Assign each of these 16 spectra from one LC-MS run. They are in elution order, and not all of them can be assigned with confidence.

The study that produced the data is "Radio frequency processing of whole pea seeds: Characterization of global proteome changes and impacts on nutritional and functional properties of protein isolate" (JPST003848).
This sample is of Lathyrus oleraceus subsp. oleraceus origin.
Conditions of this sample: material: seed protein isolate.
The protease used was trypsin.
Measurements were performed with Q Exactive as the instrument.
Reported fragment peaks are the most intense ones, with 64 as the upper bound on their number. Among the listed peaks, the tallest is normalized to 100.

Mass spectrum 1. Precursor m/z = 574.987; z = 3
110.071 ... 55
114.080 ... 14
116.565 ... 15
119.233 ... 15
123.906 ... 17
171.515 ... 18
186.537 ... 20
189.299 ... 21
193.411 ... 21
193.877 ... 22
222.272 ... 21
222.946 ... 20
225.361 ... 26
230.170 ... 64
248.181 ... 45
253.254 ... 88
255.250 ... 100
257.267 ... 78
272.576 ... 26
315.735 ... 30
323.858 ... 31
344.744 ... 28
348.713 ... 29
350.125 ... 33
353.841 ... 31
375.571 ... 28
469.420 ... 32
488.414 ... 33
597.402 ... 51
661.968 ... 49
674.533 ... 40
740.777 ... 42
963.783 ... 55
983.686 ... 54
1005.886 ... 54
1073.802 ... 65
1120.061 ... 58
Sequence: unassigned

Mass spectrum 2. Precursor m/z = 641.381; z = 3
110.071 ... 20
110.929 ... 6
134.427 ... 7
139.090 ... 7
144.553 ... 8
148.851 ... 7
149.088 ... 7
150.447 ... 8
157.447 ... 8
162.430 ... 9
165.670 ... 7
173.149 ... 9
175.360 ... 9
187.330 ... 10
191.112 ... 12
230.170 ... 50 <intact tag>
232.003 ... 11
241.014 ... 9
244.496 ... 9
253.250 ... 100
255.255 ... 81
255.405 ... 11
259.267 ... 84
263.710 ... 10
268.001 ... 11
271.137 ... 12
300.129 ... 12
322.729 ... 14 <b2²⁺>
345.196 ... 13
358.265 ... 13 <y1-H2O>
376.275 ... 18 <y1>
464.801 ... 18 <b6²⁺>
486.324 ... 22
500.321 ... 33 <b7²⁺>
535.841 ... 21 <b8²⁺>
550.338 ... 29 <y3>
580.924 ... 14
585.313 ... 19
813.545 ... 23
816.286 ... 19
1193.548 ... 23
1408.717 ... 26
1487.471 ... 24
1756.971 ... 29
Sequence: (+229.16)-K(+229.16)GVGAGAASSQSSK(+229.16) (prob. 85%)
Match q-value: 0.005
Source protein: C3H1-type domain-containing protein (KIW84_072187, A0A9D4ZX36)

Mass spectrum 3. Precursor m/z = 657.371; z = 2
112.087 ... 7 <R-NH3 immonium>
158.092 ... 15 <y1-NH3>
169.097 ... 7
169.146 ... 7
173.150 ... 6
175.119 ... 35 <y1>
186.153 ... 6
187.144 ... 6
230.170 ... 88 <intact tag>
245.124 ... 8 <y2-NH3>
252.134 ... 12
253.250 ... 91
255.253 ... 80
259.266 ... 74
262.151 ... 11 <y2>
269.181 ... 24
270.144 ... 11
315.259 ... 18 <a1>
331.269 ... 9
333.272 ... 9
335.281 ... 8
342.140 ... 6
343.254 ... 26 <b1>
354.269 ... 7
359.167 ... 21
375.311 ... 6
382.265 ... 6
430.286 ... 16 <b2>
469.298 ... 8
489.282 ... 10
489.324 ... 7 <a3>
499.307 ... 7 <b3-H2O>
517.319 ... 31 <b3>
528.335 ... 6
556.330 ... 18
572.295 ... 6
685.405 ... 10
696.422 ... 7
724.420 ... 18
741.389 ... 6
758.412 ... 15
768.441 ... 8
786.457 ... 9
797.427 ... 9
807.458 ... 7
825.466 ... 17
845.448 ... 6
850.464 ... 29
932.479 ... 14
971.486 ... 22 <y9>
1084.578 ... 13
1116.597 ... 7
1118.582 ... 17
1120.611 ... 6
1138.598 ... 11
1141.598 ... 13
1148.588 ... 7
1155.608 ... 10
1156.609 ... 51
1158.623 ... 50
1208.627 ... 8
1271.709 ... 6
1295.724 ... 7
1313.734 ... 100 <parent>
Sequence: (+229.16)-LSSSTFSISR (prob. 70%)

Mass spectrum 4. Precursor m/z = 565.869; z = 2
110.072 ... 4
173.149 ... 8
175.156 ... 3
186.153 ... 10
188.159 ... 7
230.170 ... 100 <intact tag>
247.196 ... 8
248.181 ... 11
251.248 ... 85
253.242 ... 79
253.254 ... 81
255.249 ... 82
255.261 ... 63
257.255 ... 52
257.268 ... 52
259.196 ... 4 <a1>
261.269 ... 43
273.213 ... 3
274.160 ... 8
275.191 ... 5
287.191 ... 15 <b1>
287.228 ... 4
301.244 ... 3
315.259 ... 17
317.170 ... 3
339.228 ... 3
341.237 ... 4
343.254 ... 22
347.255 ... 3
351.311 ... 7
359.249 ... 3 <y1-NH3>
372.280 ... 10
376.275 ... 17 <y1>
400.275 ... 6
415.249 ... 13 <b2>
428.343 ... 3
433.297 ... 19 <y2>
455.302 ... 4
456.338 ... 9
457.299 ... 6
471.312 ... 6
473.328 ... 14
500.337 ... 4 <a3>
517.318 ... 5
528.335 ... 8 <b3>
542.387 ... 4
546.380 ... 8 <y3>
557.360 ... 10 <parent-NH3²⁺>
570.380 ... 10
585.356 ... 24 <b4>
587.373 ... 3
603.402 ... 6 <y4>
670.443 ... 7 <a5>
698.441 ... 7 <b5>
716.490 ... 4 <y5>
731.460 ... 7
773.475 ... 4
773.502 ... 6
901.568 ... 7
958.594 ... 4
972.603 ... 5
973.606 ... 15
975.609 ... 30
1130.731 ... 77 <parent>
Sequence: (+229.16)-GQLGLGK(+229.16) (prob. 85%)
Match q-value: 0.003

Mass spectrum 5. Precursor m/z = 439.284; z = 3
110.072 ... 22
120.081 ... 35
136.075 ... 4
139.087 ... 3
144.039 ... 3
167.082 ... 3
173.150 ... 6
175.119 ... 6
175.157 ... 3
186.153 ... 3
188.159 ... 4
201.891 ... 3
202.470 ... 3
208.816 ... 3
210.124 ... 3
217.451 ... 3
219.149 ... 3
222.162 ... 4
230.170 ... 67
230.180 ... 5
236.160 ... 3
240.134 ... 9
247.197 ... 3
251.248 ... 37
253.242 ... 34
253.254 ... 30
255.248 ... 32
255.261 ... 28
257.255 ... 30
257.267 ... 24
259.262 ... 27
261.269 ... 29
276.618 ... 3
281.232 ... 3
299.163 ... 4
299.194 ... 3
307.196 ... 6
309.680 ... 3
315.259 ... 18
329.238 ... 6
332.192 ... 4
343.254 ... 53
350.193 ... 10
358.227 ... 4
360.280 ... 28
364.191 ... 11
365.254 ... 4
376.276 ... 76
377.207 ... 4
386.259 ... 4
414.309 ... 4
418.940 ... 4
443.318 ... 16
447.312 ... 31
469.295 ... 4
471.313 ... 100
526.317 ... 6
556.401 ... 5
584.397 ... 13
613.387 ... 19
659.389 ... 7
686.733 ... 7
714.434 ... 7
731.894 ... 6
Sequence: unknown

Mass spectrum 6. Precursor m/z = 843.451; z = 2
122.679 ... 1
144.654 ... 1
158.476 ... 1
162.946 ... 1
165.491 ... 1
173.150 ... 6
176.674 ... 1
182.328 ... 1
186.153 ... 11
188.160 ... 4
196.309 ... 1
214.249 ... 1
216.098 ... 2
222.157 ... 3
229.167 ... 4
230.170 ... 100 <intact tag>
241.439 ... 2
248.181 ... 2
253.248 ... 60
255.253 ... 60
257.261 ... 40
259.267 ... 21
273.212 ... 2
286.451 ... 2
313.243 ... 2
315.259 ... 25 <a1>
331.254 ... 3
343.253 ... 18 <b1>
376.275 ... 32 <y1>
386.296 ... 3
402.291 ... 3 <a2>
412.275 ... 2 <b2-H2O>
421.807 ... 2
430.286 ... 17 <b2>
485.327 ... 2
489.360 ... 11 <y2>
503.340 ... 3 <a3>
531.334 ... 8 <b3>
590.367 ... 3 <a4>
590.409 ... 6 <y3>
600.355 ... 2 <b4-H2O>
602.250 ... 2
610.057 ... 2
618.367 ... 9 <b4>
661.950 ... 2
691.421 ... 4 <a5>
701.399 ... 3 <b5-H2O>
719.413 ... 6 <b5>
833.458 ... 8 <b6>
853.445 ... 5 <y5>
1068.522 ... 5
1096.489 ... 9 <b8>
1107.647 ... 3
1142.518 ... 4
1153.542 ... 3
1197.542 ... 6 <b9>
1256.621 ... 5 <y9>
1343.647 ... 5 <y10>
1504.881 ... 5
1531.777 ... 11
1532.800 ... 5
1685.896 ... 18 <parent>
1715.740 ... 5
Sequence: [+229.1629]-ISTSTNC[+45.9877]NTIK[+229.1629] (prob. 90%)

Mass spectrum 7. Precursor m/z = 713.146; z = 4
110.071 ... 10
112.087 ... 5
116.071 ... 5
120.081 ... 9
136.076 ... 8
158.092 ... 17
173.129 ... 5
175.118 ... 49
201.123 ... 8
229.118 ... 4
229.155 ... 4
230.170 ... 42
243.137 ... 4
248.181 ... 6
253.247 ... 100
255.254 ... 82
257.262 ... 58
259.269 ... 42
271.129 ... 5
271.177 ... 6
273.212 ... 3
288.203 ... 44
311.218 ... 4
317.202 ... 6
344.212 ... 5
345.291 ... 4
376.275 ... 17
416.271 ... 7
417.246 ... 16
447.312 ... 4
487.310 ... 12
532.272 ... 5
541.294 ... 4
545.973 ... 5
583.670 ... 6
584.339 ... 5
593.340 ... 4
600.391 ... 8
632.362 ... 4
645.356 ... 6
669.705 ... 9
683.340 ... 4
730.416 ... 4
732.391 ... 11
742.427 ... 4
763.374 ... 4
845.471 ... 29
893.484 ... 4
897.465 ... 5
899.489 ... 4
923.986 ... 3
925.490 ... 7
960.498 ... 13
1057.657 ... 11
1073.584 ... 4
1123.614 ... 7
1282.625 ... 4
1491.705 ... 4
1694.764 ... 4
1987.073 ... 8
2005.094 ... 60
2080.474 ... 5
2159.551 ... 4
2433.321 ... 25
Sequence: unidentified

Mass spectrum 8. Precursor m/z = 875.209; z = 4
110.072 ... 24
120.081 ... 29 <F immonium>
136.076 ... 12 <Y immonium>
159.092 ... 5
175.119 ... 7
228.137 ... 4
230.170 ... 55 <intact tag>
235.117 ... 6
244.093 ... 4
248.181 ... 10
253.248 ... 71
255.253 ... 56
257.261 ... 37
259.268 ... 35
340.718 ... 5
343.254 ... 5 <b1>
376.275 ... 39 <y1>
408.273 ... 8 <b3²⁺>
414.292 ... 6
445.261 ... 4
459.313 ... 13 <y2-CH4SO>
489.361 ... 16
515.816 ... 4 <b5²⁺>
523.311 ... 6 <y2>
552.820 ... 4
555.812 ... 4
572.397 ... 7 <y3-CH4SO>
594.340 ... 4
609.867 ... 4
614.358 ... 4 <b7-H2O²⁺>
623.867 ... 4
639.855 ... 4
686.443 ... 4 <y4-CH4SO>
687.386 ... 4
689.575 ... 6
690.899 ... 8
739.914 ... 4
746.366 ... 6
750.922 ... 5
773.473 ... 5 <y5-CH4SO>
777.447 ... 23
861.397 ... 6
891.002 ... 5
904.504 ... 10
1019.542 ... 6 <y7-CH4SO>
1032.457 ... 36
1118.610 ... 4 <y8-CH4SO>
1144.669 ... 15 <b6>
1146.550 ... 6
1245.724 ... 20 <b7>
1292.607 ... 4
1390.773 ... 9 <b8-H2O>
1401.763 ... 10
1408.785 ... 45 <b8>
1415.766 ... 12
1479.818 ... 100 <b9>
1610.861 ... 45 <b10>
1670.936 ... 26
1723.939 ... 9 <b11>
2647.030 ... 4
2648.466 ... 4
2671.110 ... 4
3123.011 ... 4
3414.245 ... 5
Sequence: (+229.16)-LK(+229.16)DSQNTYAMLTTFNEVDMSNLM(+15.99)K(+229.16) (prob. 85%) or (+229.16)-LK(+229.16)DSQNTYAMLTTFNEVDM(+15.99)SNLMK(+229.16) (prob. 5%)
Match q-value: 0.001
Source protein: dihydrolipoyllysine-residue succinyltransferase (KIW84_020321, A0A9D4Y522)

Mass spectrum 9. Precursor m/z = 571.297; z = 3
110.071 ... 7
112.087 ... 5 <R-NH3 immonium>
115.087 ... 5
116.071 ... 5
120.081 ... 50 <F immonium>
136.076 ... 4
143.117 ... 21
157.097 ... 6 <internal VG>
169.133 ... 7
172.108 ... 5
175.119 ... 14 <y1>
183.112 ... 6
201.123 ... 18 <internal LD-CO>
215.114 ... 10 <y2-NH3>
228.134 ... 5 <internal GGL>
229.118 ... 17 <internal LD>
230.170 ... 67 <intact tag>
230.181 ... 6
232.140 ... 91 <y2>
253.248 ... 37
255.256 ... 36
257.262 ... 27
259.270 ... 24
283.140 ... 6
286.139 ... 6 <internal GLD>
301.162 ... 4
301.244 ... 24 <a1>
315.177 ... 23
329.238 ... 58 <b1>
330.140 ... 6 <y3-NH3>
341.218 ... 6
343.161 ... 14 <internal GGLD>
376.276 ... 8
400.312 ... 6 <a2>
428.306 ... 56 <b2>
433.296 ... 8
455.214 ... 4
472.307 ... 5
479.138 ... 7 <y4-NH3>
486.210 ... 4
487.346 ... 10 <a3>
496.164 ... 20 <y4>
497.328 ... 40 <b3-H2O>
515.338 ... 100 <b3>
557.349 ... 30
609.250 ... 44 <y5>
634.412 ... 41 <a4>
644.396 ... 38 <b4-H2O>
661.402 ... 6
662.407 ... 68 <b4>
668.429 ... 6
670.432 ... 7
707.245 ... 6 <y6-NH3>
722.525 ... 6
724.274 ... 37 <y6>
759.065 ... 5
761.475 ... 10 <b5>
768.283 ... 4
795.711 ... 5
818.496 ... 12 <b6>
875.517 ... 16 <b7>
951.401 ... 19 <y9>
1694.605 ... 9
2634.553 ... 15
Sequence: [+229.1629]-VVSFVGGLDLC[+45.9877]DGR (prob. 90%)
Source protein: Phospholipase D (KIW84_077038, A0A9D5A072)

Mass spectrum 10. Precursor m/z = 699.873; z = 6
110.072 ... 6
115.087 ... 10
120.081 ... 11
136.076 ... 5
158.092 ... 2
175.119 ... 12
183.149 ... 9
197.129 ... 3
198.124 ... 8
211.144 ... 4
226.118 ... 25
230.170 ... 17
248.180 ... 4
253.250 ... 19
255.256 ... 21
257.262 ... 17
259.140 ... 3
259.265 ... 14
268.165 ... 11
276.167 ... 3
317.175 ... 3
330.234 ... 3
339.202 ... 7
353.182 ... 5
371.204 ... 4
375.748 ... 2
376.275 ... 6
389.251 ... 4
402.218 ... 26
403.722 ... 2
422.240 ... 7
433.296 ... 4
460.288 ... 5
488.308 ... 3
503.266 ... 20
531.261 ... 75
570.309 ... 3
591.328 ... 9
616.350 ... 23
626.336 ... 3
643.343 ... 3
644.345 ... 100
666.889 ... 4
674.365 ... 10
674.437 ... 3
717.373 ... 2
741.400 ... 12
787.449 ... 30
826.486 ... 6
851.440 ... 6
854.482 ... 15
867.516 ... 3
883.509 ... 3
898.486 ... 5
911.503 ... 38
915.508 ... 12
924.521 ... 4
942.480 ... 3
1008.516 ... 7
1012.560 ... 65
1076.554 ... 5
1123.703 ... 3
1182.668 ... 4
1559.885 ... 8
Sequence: no peptide assigned
Part of the spectrum fits: (+229.16)-GDELPLGIPQLM(+15.99)MALTR (3+, m/z 700.72): y1 175.119, y2 276.167, y3 389.251, b2 402.218, y4 460.288, b3 531.261, y5 591.328, b4 644.345, b5 741.400, b6 854.482, b7 911.503, y9 1076.554

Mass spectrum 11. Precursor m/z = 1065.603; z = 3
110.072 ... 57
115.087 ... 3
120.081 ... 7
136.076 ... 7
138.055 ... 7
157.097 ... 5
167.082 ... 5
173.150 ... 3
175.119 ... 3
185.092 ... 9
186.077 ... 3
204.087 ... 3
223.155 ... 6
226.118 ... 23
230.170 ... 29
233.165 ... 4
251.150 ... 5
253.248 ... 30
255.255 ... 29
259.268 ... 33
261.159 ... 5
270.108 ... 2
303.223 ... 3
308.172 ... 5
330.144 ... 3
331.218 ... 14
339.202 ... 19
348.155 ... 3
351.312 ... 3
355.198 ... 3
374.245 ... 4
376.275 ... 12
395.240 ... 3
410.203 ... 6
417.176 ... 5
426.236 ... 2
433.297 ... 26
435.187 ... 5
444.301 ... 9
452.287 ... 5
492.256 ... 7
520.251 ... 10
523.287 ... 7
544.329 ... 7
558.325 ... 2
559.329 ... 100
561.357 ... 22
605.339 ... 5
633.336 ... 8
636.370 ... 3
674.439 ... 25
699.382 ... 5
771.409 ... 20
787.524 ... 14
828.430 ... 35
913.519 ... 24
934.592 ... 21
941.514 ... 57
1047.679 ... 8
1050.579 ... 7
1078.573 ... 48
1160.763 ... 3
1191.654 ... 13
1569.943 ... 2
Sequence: not identified
Part of the spectrum fits: (+229.16)-TIDPNGLHLPSYSPSPQLIFIIQGK(+229.16) (3+, m/z 1065.27): y1 376.275, y2 433.297, b2 444.301, b3 559.329, y3 561.357, y4 674.439, y5 787.524, y6 934.592, y7 1047.679, y8 1160.763

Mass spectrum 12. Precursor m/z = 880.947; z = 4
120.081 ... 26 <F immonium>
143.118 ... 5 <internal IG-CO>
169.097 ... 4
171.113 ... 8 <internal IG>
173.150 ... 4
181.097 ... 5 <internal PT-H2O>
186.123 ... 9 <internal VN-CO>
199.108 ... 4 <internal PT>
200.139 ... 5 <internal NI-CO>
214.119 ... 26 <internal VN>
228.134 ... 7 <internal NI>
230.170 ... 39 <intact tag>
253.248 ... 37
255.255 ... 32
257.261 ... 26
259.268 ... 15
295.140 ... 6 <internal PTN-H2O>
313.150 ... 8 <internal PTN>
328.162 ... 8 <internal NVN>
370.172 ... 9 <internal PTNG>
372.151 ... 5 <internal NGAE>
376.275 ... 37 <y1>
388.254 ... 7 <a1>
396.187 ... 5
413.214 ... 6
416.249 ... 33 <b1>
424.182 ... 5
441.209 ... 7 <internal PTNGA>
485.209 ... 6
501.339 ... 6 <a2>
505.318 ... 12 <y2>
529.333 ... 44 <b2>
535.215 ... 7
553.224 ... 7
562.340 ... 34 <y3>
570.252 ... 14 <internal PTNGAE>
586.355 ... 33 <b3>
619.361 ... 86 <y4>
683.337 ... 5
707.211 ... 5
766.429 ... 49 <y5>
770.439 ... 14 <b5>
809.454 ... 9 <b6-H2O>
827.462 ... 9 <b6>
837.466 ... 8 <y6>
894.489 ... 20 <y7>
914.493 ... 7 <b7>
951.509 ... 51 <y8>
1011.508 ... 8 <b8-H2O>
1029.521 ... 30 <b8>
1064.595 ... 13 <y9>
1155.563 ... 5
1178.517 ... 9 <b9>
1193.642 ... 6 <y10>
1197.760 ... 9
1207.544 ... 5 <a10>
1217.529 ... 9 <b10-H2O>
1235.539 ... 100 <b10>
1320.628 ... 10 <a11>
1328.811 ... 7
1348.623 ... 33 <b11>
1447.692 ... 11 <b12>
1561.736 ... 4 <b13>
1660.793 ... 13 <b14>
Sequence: [+229.1629]-WIGPSGSDC[+45.9877]GIVNVNIPTNGAEIGGAFGGEK[+229.1629] (prob. 90%)

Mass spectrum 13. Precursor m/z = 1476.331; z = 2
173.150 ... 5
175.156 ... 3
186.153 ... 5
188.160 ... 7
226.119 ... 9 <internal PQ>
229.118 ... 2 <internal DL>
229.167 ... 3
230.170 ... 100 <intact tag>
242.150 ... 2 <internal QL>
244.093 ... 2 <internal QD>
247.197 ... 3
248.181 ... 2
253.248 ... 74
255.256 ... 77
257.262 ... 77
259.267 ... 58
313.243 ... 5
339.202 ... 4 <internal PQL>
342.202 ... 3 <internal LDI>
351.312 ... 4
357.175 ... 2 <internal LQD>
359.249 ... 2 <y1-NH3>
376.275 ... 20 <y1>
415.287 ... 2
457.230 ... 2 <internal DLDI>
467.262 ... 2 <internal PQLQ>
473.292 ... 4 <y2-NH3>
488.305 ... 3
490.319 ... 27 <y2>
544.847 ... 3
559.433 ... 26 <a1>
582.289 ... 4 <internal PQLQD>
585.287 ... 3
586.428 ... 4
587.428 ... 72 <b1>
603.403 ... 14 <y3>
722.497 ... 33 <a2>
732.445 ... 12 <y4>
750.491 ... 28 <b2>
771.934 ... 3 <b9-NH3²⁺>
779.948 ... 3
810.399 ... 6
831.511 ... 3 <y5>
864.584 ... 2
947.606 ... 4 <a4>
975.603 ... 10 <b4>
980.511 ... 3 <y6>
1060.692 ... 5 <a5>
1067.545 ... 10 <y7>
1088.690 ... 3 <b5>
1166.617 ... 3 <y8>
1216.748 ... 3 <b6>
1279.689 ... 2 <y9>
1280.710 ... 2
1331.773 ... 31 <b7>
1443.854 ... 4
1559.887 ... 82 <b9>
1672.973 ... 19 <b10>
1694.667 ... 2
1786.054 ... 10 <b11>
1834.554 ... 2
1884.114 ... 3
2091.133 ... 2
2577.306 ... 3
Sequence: [+229.1629]-K[+229.1629]YPQLQDLDILVSC[+45.9877]VEINK[+229.1629] (prob. 90%)

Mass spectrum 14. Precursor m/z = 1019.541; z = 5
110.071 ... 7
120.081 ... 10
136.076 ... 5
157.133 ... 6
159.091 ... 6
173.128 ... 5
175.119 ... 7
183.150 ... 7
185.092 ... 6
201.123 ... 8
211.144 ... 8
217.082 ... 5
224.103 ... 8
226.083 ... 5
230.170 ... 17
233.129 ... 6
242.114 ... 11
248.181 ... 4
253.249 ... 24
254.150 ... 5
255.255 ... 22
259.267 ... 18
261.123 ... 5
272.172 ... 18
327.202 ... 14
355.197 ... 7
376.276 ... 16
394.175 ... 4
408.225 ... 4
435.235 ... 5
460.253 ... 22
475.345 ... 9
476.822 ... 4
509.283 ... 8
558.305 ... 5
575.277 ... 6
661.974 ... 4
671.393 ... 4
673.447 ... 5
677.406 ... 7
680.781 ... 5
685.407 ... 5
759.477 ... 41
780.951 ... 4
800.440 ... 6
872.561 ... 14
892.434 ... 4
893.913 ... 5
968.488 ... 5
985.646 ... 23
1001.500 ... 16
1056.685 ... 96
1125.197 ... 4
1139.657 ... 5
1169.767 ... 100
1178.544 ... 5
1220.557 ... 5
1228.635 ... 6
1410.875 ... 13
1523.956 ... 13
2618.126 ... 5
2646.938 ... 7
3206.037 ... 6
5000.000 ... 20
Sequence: none found

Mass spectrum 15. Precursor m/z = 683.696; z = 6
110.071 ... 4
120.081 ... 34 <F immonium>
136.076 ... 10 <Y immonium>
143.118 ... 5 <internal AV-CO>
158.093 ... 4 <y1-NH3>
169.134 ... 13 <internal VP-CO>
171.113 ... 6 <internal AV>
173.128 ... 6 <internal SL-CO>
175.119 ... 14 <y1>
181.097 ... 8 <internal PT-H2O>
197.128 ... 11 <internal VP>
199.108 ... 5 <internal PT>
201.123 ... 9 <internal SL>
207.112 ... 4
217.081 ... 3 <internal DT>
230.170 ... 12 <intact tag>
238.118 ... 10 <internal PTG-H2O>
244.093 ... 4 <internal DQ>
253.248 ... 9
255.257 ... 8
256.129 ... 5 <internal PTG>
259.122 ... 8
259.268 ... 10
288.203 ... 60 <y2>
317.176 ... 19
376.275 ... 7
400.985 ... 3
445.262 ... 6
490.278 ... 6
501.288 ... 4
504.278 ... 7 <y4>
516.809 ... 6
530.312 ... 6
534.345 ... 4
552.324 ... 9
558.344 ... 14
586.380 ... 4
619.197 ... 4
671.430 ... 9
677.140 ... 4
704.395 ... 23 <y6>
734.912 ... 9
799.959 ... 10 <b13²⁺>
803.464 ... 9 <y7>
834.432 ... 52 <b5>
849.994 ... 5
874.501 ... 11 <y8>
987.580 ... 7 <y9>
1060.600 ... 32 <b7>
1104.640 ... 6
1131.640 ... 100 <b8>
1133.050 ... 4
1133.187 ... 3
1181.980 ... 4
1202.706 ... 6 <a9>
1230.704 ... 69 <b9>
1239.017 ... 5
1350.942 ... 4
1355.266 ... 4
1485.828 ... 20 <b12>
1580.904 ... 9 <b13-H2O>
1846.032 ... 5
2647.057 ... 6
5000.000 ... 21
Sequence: (+229.16)-FREGDIIAVPTGIVFWM(+15.99)YNDQDTPVIAVSLTDIR (prob. 90%)
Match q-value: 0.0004

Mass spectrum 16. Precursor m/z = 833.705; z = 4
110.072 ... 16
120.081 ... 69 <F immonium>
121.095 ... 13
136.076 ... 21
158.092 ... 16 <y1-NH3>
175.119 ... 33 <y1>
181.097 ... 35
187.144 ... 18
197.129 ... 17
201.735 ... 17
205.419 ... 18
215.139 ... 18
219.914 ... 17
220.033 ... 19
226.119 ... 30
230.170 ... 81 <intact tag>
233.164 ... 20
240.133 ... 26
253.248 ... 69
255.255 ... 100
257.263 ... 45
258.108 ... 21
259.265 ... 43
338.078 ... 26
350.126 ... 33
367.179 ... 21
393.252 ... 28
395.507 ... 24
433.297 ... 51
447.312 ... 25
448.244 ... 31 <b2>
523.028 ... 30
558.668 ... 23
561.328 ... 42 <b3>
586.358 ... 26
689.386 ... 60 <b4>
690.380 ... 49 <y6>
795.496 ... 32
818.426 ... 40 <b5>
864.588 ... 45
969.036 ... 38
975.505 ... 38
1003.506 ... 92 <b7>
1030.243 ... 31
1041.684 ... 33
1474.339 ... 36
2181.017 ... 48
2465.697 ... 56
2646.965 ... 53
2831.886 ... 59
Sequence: (+229.16)-MSLQENAPTLAVVGVTGAVGQEFLSVLSER (prob. 60%)